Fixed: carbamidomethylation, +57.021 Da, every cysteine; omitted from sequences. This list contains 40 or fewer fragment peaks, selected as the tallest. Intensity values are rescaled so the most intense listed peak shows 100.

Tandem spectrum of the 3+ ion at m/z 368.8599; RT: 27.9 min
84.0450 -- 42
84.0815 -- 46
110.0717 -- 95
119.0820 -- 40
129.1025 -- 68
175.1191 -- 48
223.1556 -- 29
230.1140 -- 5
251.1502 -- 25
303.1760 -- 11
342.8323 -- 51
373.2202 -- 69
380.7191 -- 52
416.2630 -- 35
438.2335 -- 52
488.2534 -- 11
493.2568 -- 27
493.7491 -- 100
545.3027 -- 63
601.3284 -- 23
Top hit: TQDSKELQR
Certainty: high
PTMs: none
Chemical formula: C44H77N15O18
Error: +0.7 ppm
Stretches of unproven order: T1-Q2, S4-K5
Fragment ions:
* 175.1191 = y1
* 303.1760 = y2
* 416.2630 = y3
* 545.3027 = y4
* 380.7191 = y6²⁺
* 438.2335 = y7²⁺
* 230.1140 = b2
* 493.2568 = y8-H2O²⁺
* 493.7491 = y8-NH3²⁺
* 84.0450 = imm E-H2O
* 84.0815 = imm K-NH3

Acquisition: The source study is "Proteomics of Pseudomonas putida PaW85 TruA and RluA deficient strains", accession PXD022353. The sample analysed here came from Pseudomonas putida KT2440. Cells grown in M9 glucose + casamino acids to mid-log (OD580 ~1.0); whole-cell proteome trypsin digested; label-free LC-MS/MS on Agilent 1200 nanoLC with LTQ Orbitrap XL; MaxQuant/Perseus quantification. Experimental condition: strain: PaW85 (KT2440 isogenic); material: whole cells; genotype: rluA deletion; medium: M9 glucose + casamino acids; time: mid-log phase. Digestion enzyme: trypsin. Source instrument: LTQ Orbitrap XL.